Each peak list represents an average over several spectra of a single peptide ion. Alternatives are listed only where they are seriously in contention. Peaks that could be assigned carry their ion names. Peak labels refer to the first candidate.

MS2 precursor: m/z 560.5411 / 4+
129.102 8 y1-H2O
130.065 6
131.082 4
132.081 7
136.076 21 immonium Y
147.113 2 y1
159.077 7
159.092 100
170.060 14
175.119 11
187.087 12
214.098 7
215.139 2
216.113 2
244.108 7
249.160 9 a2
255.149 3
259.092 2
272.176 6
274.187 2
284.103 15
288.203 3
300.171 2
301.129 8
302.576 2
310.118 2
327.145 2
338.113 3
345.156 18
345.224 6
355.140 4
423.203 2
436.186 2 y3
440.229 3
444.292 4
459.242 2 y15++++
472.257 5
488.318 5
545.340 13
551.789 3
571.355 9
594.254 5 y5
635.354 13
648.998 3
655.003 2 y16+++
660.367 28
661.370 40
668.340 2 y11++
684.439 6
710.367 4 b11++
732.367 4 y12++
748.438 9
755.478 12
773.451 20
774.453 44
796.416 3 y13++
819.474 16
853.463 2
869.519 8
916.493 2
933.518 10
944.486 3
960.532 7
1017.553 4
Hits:
1. YIEELKQFRPDILSAC(+57.02)EK	probable
Mods: carbamidomethylation on C16; Molecular formula: C100H159N25O31S; Explained intensity: 11%

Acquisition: Biological source: Escherichia coli. The technique used to fragment the peptides was HCD.